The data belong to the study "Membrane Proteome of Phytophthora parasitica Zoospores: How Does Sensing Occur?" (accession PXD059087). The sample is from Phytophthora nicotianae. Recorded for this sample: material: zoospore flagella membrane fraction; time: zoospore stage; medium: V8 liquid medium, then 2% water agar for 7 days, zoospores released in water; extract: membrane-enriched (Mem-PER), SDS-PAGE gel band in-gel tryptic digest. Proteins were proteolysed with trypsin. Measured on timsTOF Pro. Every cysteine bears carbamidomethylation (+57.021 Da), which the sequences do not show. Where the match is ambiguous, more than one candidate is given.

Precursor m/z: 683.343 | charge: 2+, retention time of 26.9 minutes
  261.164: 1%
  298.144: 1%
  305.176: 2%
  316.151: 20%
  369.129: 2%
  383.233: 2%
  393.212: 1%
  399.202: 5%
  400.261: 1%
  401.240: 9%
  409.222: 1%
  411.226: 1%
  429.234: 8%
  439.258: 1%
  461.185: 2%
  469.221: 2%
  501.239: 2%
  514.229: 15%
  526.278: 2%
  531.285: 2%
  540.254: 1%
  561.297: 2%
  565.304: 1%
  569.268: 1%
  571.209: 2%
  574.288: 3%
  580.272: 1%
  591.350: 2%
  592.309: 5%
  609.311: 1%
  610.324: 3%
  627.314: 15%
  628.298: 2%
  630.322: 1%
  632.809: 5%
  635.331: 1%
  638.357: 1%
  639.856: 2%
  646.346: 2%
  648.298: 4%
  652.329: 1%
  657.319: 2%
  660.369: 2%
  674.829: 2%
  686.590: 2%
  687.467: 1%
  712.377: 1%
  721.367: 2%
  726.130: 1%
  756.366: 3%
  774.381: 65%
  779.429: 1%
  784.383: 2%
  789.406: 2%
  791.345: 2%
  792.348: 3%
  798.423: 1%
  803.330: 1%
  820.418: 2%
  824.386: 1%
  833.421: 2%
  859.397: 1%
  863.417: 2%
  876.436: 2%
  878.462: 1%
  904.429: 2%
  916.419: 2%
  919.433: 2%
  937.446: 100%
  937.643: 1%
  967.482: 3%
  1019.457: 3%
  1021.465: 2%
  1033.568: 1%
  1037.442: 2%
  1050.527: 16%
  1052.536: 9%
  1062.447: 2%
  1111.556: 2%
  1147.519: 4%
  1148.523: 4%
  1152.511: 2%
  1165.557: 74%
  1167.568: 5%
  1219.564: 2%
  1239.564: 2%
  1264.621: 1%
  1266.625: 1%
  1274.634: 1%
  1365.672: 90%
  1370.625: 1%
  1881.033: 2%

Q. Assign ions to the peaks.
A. [(298.144, "b3-H2O"), (316.151, "b3"), (399.202, "y3"), (401.240, "a4"), (411.226, "b4-H2O"), (429.234, "b4"), (469.221, "y7²⁺"), (514.229, "y4"), (574.288, "b5-H2O"), (592.309, "b5"), (609.311, "y5-H2O"), (627.314, "y5"), (632.809, "y10²⁺"), (674.829, "prec-NH3²⁺"), (721.367, "b6-H2O"), (756.366, "y6-H2O"), (774.381, "y6"), (919.433, "y7-H2O"), (937.446, "y7"), (967.482, "b8"), (1050.527, "y8"), (1148.523, "y9-NH3"), (1165.557, "y9"), (1219.564, "b10"), (1264.621, "y10"), (1365.672, "prec")]

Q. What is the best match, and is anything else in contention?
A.
1. TVDIYFIDHDK (prob. 0.99)